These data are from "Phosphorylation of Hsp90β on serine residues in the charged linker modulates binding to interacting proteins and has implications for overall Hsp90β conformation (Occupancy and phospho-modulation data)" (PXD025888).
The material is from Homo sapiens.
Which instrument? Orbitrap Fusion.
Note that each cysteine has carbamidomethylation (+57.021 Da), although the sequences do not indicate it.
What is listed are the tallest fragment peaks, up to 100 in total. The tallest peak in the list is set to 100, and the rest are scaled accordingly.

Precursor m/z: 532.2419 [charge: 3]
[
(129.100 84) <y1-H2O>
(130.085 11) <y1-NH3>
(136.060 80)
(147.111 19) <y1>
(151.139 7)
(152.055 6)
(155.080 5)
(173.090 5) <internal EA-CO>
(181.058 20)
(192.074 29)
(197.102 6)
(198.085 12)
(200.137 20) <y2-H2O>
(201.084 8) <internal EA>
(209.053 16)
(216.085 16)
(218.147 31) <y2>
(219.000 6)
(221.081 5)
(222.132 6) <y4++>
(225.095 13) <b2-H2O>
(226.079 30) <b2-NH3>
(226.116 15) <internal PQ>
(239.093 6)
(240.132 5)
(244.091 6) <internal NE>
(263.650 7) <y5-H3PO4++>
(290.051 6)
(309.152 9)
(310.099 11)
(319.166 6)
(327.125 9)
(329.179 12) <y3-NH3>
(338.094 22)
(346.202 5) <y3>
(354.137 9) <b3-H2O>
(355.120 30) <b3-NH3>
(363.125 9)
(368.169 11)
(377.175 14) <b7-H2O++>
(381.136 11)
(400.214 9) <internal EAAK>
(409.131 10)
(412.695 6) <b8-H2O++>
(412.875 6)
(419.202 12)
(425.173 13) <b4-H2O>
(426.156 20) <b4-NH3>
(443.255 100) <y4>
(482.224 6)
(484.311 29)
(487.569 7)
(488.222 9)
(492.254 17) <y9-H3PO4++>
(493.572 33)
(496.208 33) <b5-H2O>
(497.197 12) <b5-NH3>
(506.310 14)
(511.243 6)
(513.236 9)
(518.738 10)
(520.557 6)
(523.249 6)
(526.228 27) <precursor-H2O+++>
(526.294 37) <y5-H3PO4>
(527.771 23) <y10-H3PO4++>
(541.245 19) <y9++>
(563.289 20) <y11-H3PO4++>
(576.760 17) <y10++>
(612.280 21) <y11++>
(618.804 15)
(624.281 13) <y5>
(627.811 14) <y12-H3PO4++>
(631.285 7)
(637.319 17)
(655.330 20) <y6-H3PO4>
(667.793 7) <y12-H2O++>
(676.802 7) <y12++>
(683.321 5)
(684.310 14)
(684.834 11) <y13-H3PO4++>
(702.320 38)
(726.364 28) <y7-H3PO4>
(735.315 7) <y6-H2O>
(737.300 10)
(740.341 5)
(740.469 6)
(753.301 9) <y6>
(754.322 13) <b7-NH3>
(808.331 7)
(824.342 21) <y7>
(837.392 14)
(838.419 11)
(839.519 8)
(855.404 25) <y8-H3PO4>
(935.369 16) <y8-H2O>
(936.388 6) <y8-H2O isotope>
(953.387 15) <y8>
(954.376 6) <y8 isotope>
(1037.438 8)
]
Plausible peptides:
1. QNEAAKEAET(+79.97)PQAK, 99%
Modifications: phosphorylation on T10; Formula: C62H104N19O28P; Precursor mass error: +0.2 ppm; Intensity explained: 59%; From protein: Nucleolar and coiled-body phosphoprotein 1 (NOLC1, Q14978); Residues: 588-601; Observed mass: 1593.704 Da; Order taken from the database: Q1-N2